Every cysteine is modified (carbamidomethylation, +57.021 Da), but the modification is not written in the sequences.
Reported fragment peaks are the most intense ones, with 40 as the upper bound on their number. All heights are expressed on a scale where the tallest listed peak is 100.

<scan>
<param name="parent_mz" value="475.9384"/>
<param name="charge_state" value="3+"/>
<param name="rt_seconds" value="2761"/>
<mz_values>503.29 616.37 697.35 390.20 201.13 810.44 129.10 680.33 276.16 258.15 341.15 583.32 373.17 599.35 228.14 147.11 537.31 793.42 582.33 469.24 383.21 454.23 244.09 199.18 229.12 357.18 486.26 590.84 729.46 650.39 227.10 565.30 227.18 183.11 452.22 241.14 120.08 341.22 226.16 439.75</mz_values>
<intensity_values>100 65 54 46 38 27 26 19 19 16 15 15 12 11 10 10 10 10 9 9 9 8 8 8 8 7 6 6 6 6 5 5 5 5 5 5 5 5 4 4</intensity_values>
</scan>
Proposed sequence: DLKPQ[+0.9840]NLLINEK
Confidence in the match: medium, 80%
Next best: DLKPQN[+0.9840]LLINEK - very low, 15%
Protein: Cyclin-dependent kinase 17 (CDK17, Q00537); Protein positions: 313-324; Measured neutral mass: 1424.793 Da
Fragment assignments (best match): 129.10: y1-18; 147.11: y1; 199.18: int LL-28; 201.13: a2; 226.16: int KP; 227.10: int PQ[+0.9840]; 227.18: int LL; 228.14: int NL; 229.12: b2; 244.09: int Q[+0.9840]N; 258.15: y2-18; 276.16: y2; 341.15: int PQ[+0.9840]N; 357.18: int Q[+0.9840]NL; 373.17: y3-17; 390.20: y3; 454.23: int PQ[+0.9840]NL; 469.24: int KPQ[+0.9840]N; 486.26: y4-17; 503.29: y4; 565.30: b5-18; 583.32: b5; 590.84: y10-17^2; 599.35: y10^2; 616.37: y5; 680.33: b6-17; 697.35: b6; 729.46: y6; 793.42: b7-17; 810.44: b7

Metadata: Biological source: Homo sapiens. The digest was prepared with trypsin. The peptide ions were fragmented by HCD.